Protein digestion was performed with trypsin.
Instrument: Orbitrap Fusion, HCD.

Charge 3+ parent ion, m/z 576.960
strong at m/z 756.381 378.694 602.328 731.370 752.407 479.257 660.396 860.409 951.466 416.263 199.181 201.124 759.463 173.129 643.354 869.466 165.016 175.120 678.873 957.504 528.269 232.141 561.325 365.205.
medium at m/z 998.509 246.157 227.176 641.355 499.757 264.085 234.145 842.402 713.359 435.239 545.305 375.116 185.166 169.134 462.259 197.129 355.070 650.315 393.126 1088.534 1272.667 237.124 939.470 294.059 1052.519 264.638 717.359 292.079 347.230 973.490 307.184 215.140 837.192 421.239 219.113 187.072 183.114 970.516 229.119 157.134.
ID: ARHYLDLEEGEGLAR (confidence 99%)
Theoretical neutral mass: 1727.8591 Da
Explained intensity: 49%
Backbone bonds with an ion: 11 of 14
Observed mass: 1727.858 Da
Peak identities:
- 756.381: b6
- 378.694: b6(2+)
- 602.328: y6
- 731.370: y7
- 860.409: y8
- 416.263: y4
- 201.124: int LD-28
- 869.466: b7
- 175.120: y1
- 528.269: b4
- 365.205: b3
- 998.509: b8
- 246.157: y2
- 641.355: b5
- 499.757: b8(2+)
- 842.402: y8-18
- 713.359: y7-18
- 435.239: b7(2+)
- 545.305: y5
- 1088.534: y10
- 264.638: b4(2+)
- 973.490: y9
- 187.072: int EG
- 970.516: a8
- 229.119: int LD